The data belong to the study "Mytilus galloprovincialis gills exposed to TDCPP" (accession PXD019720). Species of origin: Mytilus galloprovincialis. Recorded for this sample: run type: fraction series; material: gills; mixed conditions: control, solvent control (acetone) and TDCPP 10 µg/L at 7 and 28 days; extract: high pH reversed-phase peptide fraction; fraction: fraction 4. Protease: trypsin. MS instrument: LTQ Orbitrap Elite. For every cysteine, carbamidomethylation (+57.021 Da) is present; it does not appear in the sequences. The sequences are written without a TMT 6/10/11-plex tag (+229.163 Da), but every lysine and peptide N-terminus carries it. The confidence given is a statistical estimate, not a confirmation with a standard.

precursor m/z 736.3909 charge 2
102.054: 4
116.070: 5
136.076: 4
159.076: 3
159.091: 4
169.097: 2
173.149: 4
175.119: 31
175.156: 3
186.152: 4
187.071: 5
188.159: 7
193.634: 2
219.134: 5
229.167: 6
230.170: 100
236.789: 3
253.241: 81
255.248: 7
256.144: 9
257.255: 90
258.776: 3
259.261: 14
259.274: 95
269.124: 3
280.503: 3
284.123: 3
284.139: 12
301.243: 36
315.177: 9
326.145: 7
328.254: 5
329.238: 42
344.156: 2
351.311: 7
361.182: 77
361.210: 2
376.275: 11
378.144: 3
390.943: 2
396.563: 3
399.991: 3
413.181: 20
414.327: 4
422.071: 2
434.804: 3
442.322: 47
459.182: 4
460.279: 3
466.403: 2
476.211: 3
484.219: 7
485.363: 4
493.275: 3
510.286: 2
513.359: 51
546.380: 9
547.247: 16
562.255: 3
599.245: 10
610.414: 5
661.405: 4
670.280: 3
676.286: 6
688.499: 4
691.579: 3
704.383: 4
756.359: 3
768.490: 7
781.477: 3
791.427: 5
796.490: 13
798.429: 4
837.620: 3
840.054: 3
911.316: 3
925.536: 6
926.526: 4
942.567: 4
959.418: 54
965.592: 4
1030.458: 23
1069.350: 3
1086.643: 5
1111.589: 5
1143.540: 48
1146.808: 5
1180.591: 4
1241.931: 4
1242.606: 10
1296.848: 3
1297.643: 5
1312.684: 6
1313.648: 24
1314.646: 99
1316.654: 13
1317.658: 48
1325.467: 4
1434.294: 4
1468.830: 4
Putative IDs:
* VLAPWEADGER, 0.99
Theoretical neutral mass: 1470.7670 Da; Error: +0.2 ppm; Explained intensity: 46%; Bond coverage: 9 of 10; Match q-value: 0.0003; From protein: VWFA domain-containing protein (MGAL_10B079265, A0A8B6FVB6); Location: 381-391; Taxon: Mytilus galloprovincialis; Order not fixed by the main ion series: G9-E10
Peak assignments: {"175.119": "y1+", "361.182": "y3+", "476.211": "y4+", "547.247": "y5+", "676.286": "y6+", "959.418": "y8+", "1030.458": "y9+", "1143.540": "y10+", "329.238": "b1+", "442.322": "b2+", "513.359": "b3+", "610.414": "b4+", "796.490": "b5+", "925.536": "b6+", "1111.589": "b8+", "344.156": "y3-NH3+", "459.182": "y4-NH3+", "301.243": "a1+", "414.327": "a2+", "485.363": "a3+", "768.490": "a5+", "413.181": "internal PWE", "484.219": "internal APWE", "599.245": "internal PWEAD", "102.054": "Imm-E", "159.091": "Imm-W", "230.170": "tag ion"}